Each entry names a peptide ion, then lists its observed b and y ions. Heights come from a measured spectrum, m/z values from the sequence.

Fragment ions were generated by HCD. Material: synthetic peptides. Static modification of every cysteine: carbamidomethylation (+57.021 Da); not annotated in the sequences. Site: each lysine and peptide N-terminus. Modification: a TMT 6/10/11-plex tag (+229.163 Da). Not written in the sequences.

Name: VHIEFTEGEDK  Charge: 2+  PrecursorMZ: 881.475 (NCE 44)
329.239 ... 100 b1; 376.276 ... 65 y1
466.298 ... 94 b2; 491.303 ... 16 y2
579.382 ... 16 b3; 620.345 ... 4 y3
677.367 ... 17 y4; 708.424 ... 20 b4
806.409 ... 8 y5; 855.493 ... 4 b5
907.457 ... 8 y6; 1054.525 ... 5 y7
1085.583 ... 2 b7; 1183.568 ... 8 y8

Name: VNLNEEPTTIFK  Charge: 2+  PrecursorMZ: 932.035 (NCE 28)
329.239 ... 38 b1; 376.276 ... 36 y1
443.282 ... 23 b2; 468.292 ... 2 y6^2+
523.344 ... 44 y2; 556.366 ... 27 b3
636.428 ... 14 y3; 670.409 ... 21 b4
737.476 ... 9 y4; 799.451 ... 34 b5
838.524 ... 4 y5; 928.494 ... 93 b6
935.576 ... 100 y6; 1025.547 ... 3 b7
1064.619 ... 31 y7; 1126.594 ... 5 b8
1193.661 ... 14 y8; 1227.642 ... 10 b9
1307.704 ... 24 y9; 1340.726 ... 18 b10
1420.788 ... 9 y10; 1487.794 ... 13 b11
1534.831 ... 26 y11

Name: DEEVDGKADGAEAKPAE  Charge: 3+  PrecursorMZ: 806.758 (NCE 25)
316.150 ... 3 y3; 345.197 ... 3 b1
603.282 ... 3 b3; 616.332 ... 2 b7^2+
651.851 ... 3 b8^2+; 702.351 ... 9 b4
709.364 ... 60 b9^2+; 737.875 ... 2 b10^2+
744.445 ... 5 y5; 773.393 ... 4 b11^2+
801.449 ... 100 y12^2+; 817.378 ... 38 b5
837.915 ... 7 b12^2+; 858.962 ... 9 y13^2+
908.496 ... 4 y14^2+; 973.018 ... 2 y15^2+
1001.547 ... 16 y8; 1037.539 ... 2 y16^2+

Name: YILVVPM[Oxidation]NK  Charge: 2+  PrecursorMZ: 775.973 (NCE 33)
367.707 ... 5 y4^2+; 376.276 ... 44 y1
393.234 ... 51 b1; 490.319 ... 9 y2
506.318 ... 57 b2; 619.402 ... 61 b3
718.470 ... 78 b4; 734.407 ... 82 y4
817.539 ... 100 b5; 833.475 ... 18 y5
932.544 ... 11 y6; 1045.628 ... 13 y7
1158.712 ... 6 y8